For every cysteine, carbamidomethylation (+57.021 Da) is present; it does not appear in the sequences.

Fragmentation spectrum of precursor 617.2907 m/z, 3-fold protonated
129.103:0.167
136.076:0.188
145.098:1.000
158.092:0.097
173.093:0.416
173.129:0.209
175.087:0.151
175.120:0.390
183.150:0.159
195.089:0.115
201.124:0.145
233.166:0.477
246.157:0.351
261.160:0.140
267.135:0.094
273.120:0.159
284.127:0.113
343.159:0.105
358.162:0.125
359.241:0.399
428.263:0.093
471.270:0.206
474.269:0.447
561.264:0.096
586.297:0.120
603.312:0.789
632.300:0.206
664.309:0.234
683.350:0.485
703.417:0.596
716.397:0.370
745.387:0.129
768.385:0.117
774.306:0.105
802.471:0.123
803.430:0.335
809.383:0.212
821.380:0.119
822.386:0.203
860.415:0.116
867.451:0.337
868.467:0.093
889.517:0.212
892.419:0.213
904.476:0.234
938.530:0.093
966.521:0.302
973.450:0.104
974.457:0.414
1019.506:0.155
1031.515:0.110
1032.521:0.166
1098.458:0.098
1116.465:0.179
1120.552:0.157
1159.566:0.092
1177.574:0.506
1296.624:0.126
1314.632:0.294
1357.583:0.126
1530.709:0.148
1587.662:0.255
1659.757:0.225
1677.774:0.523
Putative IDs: {"TAFTDHGTDTSLEDIAR": "high, 99%"}
Modifications: none | Precursor error: +0.7 ppm | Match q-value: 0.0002 | Residues whose order the peaks leave open: T1-A2, T4-D5
Ion assignments:
- y1, 175.120
- y2, 246.157
- y3, 359.241
- y4, 474.269
- y5, 603.312
- y6, 716.397
- y7, 803.430
- y8, 904.476
- y9, 1019.506
- y10, 1120.552
- y11, 1177.574
- y12, 1314.632
- y14, 1530.709
- y15, 1677.774
- b2, 173.093
- y1-NH3, 158.092
- y11-H2O, 1159.566
- y12-H2O, 1296.624
- y15-H2O, 1659.757
- b11-H2O, 1116.465
- a2, 145.098
- SL-CO internal, 173.129
- HG internal, 195.089
- SL internal, 201.124
- LED internal, 358.162

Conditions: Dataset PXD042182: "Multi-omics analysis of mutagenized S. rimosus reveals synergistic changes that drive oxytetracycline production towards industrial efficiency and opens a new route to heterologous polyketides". Sample: Streptomyces rimosus subsp. rimosus. Sample details: material: cells. Cleavage enzyme: trypsin. Note that the instrument was Q Exactive HF. Fragment peaks have been charge-reduced to 1+ wherever their charge could be determined.